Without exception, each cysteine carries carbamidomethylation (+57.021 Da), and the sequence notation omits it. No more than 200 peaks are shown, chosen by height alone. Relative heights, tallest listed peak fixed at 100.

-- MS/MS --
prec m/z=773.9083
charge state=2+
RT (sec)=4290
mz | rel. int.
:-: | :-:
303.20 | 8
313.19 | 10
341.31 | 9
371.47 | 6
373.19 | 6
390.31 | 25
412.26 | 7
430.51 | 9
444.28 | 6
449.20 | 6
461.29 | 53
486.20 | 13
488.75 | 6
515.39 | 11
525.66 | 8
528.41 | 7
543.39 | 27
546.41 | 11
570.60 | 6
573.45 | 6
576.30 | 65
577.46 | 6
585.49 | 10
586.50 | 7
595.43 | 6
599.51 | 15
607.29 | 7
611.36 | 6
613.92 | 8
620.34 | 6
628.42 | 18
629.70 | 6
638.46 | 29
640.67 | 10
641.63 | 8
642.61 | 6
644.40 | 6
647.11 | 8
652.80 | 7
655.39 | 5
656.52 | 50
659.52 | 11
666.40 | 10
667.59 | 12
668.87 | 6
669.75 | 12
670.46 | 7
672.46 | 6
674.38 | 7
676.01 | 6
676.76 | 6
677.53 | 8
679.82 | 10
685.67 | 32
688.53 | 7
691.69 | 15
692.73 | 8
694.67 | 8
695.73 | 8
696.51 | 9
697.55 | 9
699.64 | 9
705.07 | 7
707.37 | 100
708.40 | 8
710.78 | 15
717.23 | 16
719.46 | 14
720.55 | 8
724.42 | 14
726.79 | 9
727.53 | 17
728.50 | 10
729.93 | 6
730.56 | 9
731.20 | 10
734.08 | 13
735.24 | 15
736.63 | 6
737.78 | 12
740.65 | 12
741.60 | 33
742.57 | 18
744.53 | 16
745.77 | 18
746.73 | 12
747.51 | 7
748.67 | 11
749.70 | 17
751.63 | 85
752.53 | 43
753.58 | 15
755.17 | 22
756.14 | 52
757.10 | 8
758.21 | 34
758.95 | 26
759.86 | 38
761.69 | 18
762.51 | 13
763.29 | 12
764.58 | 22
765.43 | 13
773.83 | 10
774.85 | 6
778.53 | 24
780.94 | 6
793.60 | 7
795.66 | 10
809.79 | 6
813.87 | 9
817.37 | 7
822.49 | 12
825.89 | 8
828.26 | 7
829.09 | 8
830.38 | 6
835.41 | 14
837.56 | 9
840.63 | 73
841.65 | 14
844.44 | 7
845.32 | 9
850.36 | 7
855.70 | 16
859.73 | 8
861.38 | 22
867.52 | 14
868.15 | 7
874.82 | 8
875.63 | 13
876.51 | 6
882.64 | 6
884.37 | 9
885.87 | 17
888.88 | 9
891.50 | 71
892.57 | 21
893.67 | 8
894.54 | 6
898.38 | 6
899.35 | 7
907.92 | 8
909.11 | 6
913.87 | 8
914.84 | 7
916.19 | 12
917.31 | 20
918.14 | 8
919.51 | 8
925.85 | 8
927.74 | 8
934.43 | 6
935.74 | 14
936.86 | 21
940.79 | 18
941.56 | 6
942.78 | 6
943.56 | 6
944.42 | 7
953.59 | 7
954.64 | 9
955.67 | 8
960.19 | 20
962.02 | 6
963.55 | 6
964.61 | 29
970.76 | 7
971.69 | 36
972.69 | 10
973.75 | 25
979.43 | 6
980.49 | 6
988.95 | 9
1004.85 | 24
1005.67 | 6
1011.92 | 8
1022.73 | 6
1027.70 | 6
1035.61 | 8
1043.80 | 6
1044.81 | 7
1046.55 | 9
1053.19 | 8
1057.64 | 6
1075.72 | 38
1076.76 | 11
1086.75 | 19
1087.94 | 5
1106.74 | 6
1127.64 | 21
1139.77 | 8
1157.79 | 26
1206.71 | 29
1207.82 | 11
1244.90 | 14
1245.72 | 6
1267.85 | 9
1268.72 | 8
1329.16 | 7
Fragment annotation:
* 303.20 = y(2)
* 390.31 = y(3)
* 461.29 = y(4)
* 576.30 = y(5)
* 707.37 = y(6)
* 778.53 = y(7)
* 891.50 = y(8)
* 1075.72 = y(10)
* 1206.71 = y(11)
* 341.31 = b(4)
* 543.39 = b(6)
* 656.52 = b(7)
* 840.63 = b(9)
* 971.69 = b(10)
* 1086.75 = b(11)
* 1157.79 = b(12)
* 1057.64 = y(10)-H2O
* 638.46 = b(7)-H2O
* 751.63 = b(8)-H2O
* 953.59 = b(10)-H2O
* 515.39 = a(6)
* 577.46 = y(5) isotope
* 708.40 = y(6) isotope
* 752.53 = b(8)-H2O isotope
* 841.65 = b(9) isotope
* 892.57 = y(8) isotope
* 972.69 = b(10) isotope
* 1076.76 = y(10) isotope
* 1087.94 = b(11) isotope
* 1207.82 = y(11) isotope
First choice: GIGIMALIAMDASQR
Certainty: very high
Mods: none
Calculated mass: 1545.8007 Da
Precursor error: +0.9 ppm
Explained intensity: 33%
Precursor neutral mass: 1545.802 Da
Order not fixed by the main ion series: G1-I4, Q14-R15

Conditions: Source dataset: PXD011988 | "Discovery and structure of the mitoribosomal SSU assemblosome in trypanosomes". Sample from Trypanosoma brucei brucei TREU927. Sample details: strain: TREU927; material: affinity-purified mitoribosomal small subunit assembly intermediate. Proteins were subjected to digestion with trypsin. The peptides were measured on LTQ Orbitrap Elite. Low-resolution MS/MS; allow 0.5 m/z on fragment masses.